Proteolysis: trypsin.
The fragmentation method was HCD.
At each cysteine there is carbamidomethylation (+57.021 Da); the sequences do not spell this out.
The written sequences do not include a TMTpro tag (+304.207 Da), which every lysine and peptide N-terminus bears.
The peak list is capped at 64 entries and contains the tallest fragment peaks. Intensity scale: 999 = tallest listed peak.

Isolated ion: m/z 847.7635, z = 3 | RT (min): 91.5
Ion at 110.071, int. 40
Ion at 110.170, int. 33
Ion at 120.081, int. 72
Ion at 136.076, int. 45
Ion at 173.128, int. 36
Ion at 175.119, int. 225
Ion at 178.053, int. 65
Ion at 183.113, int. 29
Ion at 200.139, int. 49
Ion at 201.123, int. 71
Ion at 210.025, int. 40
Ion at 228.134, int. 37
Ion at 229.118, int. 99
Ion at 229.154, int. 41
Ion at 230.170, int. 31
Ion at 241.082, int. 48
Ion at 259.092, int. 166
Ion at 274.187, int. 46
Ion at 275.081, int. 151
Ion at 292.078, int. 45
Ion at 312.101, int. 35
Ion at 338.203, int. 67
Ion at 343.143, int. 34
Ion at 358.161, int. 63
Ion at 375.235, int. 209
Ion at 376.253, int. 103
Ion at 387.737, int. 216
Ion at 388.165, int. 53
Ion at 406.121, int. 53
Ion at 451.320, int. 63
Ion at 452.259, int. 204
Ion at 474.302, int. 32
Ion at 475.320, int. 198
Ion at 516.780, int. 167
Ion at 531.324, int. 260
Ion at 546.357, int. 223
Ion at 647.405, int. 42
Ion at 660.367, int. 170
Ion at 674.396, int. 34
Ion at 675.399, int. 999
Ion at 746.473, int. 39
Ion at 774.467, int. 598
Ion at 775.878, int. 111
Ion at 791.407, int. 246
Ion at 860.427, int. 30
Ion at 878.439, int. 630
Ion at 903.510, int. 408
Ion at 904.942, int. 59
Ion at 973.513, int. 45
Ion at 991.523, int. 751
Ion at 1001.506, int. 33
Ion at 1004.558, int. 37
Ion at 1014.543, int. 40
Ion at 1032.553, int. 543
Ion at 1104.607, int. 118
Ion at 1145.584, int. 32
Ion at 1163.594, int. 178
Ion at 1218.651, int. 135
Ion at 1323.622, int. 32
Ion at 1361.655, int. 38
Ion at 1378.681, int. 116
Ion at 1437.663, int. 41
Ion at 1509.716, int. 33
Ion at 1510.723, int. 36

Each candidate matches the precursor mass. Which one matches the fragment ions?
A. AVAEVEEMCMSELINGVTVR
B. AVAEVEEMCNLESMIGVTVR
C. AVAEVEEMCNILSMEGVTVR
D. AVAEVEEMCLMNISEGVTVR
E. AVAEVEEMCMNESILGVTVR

Selected: C, AVAEVEEMCNILSMEGVTVR.

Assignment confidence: very strong
Fragment ions: 675.40 b4 | 991.52 y9 | 878.44 y8 | 774.47 b5 | 1032.55 b7 | 903.51 b6 | 531.32 y5 | 791.41 y7 | 175.12 y1 | 546.36 b3 | 375.24 y3 | 475.32 b2 | 1163.59 b8 | 660.37 y6 | 259.09 internal EE | 275.08 internal CN | 1218.65 y11 | 1104.61 y10 | 1378.68 y12 | 376.25 b1 | 229.12 internal EV | 201.12 internal LS | 358.16 internal EVE | 406.12 internal MCN | 388.17 internal CNI | 200.14 internal NI-CO | 241.08 internal EE-H2O | 274.19 y2 | 292.08 internal MC | 973.51 y9-H2O | 647.41 a4 | 1437.66 b10 | 1014.54 b7-H2O | 746.47 a5 | 1361.66 y12-NH3 | 1004.56 a7 | 228.13 internal NI | 173.13 internal LS-CO | 1510.72 y13 13C | 1509.72 y13 | 1145.58 b8-H2O | 474.30 y4 | 1323.62 b9 | 860.43 y8-H2O | 183.11 internal LS-H2O